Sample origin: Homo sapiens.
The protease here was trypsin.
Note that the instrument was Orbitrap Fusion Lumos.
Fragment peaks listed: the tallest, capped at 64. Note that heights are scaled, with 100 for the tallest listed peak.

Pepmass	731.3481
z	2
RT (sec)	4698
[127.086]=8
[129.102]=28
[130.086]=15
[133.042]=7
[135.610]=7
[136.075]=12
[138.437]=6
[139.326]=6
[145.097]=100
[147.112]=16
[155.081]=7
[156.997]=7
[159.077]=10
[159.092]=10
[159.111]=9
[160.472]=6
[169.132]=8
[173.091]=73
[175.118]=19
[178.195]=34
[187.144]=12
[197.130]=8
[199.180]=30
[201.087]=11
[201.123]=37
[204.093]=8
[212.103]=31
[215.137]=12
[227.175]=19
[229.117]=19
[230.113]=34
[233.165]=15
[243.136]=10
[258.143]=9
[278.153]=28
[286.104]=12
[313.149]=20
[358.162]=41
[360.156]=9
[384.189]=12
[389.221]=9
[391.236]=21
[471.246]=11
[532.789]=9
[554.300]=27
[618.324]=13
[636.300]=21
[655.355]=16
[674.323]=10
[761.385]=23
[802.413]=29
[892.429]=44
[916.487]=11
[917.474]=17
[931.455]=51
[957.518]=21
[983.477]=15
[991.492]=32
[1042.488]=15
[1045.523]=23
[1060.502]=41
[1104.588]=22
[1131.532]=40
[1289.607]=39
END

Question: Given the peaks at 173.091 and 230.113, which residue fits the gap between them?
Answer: Observed difference: 57.022. Matching residue: glycine (G). Residue mass: 57.021.

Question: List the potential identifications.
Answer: {"TAGTAEEFTYIMK": 0.99}

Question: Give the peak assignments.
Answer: 129.102 is y1-H2O; 130.086 is y1-NH3; 136.075 is imm(Y); 145.097 is a2; 147.112 is y1; 155.081 is b2-H2O; 159.077 is GT internal; 173.091 is b2; 201.087 is AE internal; 212.103 is b3-H2O; 230.113 is b3; 278.153 is y2; 313.149 is b4-H2O; 384.189 is b5-H2O; 391.236 is y3; 554.300 is y4; 636.300 is y11-H2O(2+); 655.355 is y5; 802.413 is y6; 931.455 is y7; 1042.488 is y8-H2O; 1060.502 is y8; 1131.532 is y9; 1289.607 is y11

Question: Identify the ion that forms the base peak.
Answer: The identity of the m/z 145.097 peak is a2: the first 2 residues (TA), charge 1+, minus CO.

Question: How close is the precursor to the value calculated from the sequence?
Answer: The m/z should be 731.3501 in theory, so the error is -2.8 ppm.